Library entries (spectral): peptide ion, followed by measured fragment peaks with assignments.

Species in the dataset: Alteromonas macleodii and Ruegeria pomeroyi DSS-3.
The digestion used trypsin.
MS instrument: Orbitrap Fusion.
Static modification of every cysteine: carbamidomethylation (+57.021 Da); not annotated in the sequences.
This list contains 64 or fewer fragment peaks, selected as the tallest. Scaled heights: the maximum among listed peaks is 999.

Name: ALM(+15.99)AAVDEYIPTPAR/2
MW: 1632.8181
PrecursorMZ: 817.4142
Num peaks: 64
155.081 26
157.133 96 a2+
175.119 113 y1+
180.101 30
185.128 118 b2+
191.085 74 int M(+15.99)A-CO
217.137 58
219.080 225 int M(+15.99)A
226.118 32
236.106 25
246.156 32 y2+
261.127 48 int LM(+15.99)
262.122 45
268.165 46 b3-CH4SO+
283.176 25
289.122 40
290.117 170 int M(+15.99)AA
326.182 122 y3-NH3+
327.206 31
332.163 339 b3+
343.208 186 y3+
358.179 79
360.157 80
361.153 107
375.205 33 a4+
382.246 31
389.185 49 int M(+15.99)AAV
403.201 210 b4+
408.140 35 int DEY
410.240 109 b5-CH4SO+
429.217 44
431.191 39
444.257 39 y4+
446.243 102 a5+
457.249 26
460.220 30
474.237 251 b5+
497.284 35
502.272 29
504.211 26
509.308 70 b6-CH4SO+
523.299 66 y5-H2O+
524.284 73 y5-NH3+
528.285 33
541.309 999 y5+
573.306 76 b6+
654.393 232 y6+
688.346 30
928.491 40 y8-H2O+
946.498 305 y8+
953.417 61
980.436 36 b9+
1017.499 27
1043.522 29 y9-H2O+
1044.516 32 y9-H2O+ M+1
1052.482 35
1061.526 710 y9+
1160.594 614 y10+
1231.631 344 y11+
1302.669 396 y12+
1385.713 43 y13-CH4SO+
1386.698 28
1389.600 37
1449.708 26 y13+
Assignment confidence: 0.99

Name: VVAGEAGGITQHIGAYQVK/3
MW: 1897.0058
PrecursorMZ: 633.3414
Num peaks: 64
171.112 46 int VA
171.149 999 a2+
187.071 87 int GE
199.144 520 b2+
201.087 52 int EA
228.134 63 int QV
230.113 42 int TQ
233.164 51
246.181 131 y2+
258.108 228 int AGE
270.180 59 b3+
271.176 53
292.128 68 int YQ
299.171 28 int AGGI
329.145 58 int AGEA
329.182 41 int GGIT
356.229 38 y3-H2O+
357.175 37 int VAGE
357.214 46 y3-NH3+
367.171 36 int TQH
374.239 48 y3+
382.208 32
400.218 31 int GITQ
420.187 30 int GAYQ
425.177 35
443.187 45
457.241 38
458.254 43 y8++
469.276 37
528.277 62
537.302 73 y4+
556.272 29
572.808 47 y10++
608.335 43 y5+
657.860 49 y12++
665.360 294 y6+
670.329 30
686.371 130 y13++
693.331 29
707.383 34
721.889 119 y14++
722.391 135 y14++ M+1
769.396 33
778.440 174 y7+
806.410 31 y16-NH3++
814.922 92 y16++
841.930 29 y17-NH3++
850.439 177 y17++
899.436 39
915.502 179 y8+
922.437 57
998.503 45
1008.467 72
1026.536 56 y9-NH3+
1035.519 47
1043.561 45 y9+
1069.540 30
1092.541 30
1126.570 40
1144.609 190 y10+
1314.716 34 y12+
1326.639 32
1371.736 74 y13+
1454.700 32
Assignment confidence: 0.99